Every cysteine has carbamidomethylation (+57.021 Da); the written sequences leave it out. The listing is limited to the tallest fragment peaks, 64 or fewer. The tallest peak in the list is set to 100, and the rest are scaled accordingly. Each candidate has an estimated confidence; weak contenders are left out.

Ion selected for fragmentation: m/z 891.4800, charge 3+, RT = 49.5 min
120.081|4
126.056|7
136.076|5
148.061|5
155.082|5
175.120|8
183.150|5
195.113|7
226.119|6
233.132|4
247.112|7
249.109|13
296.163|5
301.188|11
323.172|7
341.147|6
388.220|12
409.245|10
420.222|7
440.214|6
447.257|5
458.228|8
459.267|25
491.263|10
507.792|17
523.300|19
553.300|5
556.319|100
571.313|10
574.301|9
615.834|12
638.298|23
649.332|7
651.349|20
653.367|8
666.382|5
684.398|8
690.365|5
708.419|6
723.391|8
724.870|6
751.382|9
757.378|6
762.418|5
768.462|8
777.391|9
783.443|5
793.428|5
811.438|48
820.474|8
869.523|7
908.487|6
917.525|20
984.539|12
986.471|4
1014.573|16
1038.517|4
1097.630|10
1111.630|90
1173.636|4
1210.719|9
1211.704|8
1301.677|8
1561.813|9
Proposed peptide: IPPTPFSAPPPAGAM[Oxidation]IPPPPSLPGPPR (confidence 0.90)
Mods: oxidation on M15; Elemental formula: C126H194N30O32S; Theoretical neutral mass: 2671.4196 Da; Precursor mass error: -0.5 ppm; Backbone bonds with an ion: 11 of 26; Residues whose order the peaks leave open: I1-T4, P5-F6, S7-A8, P10-A12, G13-I16, P20-L22, P23-P26
Identified fragments: y11²⁺ = 556.319, y11 = 1111.630, b8 = 811.438, y9²⁺ = 459.267, y9 = 917.525, y5 = 523.300, y10²⁺ = 507.792, y10 = 1014.573, PPPAGA internal = 491.263, b4 = 409.245, b16 = 1561.813, b6 = 653.367, y8 = 820.474, y1 = 175.120, PPAG internal = 323.172, PPPAG internal = 420.222, PP internal = 195.113, b9 = 908.487, PAG internal = 226.119, PPT internal = 296.163, a2 = 183.150, b8-H2O = 793.428, PG internal = 155.082, a8 = 783.443, immonium F = 120.081, b12 = 1173.636

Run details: The specimen is from Homo sapiens. Protease for the digest: trypsin. The spectra were recorded with HCD fragmentation.